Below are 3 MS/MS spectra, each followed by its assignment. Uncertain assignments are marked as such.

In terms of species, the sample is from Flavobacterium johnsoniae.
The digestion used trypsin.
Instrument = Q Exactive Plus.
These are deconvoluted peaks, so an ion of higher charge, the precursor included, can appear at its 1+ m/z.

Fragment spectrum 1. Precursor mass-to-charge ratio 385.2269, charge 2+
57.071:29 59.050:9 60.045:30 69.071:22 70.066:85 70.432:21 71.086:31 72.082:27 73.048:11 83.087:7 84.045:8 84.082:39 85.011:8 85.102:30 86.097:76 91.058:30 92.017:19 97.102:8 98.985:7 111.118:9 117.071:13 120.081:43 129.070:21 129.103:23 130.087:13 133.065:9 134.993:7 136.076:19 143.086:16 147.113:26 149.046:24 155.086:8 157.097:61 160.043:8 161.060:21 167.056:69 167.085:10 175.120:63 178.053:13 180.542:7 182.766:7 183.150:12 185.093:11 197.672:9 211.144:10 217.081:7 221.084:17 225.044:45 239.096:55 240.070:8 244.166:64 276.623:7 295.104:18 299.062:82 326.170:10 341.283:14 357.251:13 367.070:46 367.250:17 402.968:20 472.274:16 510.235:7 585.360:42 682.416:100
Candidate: SPLDIPK
Reliability: 95%
Explained intensity: 38%
Backbone bonds with an ion: 6 of 6
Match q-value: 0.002
Neutral mass: 768.439 Da
Annotation: 147.11 -> y1 +K, 244.17 -> y2 +P, 357.25 -> y3 +I, 472.27 -> y4 +D, 585.36 -> y5 +L, 682.42 -> y6 +P, 185.09 -> b2 +SP, 129.10 -> y1-H2O, 130.09 -> y1-NH3, 60.05 -> a1, 157.10 -> a2, 326.17 -> internal PLD, 70.07 -> imm. P, 84.08 -> imm. K-NH3, 86.10 -> imm. L/I

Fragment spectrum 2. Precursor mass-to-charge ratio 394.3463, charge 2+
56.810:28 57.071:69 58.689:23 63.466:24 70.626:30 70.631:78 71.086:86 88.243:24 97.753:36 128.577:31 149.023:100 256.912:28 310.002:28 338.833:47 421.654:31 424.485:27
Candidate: no reliable match
Neutral mass: 786.678 Da

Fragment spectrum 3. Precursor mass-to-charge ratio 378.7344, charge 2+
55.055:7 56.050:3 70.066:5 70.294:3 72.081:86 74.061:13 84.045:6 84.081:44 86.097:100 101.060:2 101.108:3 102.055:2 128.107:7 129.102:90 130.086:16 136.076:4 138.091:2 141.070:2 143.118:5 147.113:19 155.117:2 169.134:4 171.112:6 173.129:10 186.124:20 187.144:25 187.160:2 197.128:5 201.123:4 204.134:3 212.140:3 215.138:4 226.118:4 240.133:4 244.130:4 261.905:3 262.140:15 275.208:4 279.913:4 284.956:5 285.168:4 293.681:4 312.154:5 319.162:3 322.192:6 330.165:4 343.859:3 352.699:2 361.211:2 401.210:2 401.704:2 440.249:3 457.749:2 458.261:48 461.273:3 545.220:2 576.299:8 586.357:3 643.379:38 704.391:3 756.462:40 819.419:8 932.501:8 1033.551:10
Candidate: LGKPVDK
Reliability: 95%
Explained intensity: 75%
Backbone bonds with an ion: 6 of 6
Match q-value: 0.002
Neutral mass: 755.454 Da
Annotation: 147.11 -> y1 +K, 262.14 -> y2 +D, 361.21 -> y3 +V, 458.26 -> y4 +P, 586.36 -> y5 +K, 293.68 -> y5++, 643.38 -> y6 +G, 322.19 -> y6++, 171.11 -> b2 +LG, 129.10 -> y1-H2O, 130.09 -> y1-NH3, 244.13 -> y2-H2O, 440.25 -> y4-H2O, 285.17 -> y5-NH3++, 143.12 -> a2, 756.46 -> precursor, 169.13 -> internal PV-CO, 186.12 -> internal GK, 197.13 -> internal PV, 312.15 -> internal PVD, 70.07 -> imm. P, 72.08 -> imm. V, 84.08 -> imm. K-NH3, 86.10 -> imm. L/I, 101.11 -> imm. K